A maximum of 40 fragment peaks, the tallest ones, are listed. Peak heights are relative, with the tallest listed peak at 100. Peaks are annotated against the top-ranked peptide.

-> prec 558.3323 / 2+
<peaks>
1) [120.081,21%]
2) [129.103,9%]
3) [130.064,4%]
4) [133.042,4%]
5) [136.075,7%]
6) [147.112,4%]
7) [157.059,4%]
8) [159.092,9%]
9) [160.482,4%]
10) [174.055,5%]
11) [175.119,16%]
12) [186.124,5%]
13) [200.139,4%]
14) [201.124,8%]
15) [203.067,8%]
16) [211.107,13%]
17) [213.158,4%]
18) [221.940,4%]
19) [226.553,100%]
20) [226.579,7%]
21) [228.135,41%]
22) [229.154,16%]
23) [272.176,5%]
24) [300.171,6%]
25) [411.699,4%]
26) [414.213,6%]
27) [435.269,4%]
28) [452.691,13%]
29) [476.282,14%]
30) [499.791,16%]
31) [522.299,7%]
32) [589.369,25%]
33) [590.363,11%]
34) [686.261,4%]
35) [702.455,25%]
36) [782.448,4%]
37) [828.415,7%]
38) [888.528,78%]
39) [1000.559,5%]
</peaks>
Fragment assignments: [(175.119, "y1"), (476.282, "y4"), (589.369, "y5"), (702.455, "y6"), (888.528, "y7"), (228.135, "b2"), (414.213, "b3"), (499.791, "y8-H2O 2+"), (211.107, "b2-NH3"), (200.139, "a2"), (201.124, "internal LS"), (272.176, "internal WL-CO"), (300.171, "internal WL"), (159.092, "imm W")]
Interpretation: VQWLLSLTR
Chance of being right: 99%
Modified residues: none; Calculated monoisotopic mass: 1114.6499 Da; Mass error: +0.2 ppm; Share of listed intensity explained: 50%; Bonds covered: 5 of 8; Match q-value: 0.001; Protein match: Spermidine/putrescine import ATP-binding protein PotA (potA, A0ABX5QUJ7); Protein positions: 116-124; Organism: Fervidobacterium changbaicum; Observed mass: 1114.650 Da; Stretches of unproven order: V1-Q2, S6-T8

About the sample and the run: The sample was prepared from Fervidobacterium changbaicum. Conditions of this sample: strain: CBS-1; genome: CP026721. Protease: trypsin. MS used: Orbitrap Exploris 480.